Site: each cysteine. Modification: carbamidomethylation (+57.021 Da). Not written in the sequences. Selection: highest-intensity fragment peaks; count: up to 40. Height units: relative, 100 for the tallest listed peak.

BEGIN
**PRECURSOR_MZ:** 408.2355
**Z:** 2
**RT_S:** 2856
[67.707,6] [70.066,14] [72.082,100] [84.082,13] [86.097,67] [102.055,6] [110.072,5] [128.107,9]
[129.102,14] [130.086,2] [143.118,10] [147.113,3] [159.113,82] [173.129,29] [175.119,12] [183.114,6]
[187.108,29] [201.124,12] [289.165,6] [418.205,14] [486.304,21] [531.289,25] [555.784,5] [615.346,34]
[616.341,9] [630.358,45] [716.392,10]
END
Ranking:
- VTELTPR | fairly confident
PTMs: none
Matched intensity: 53%
Bond coverage: 4 of 6
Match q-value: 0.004
Taxon: Pseudomonas putida
Measured neutral mass: 814.456 Da
Fragment assignments:
- immonium V, 72.082
- immonium L/I, 86.097
- y5, 615.346
- a2, 173.129
- y4, 486.304
- immonium P, 70.066
- b2, 201.124
- y1, 175.119
- y6, 716.392
- immonium E, 102.055
- b2-H2O, 183.114

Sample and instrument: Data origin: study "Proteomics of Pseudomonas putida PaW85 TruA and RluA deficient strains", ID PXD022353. Sample from Pseudomonas putida KT2440. The peptides result from digestion with trypsin. Mass spectrometer: LTQ Orbitrap XL.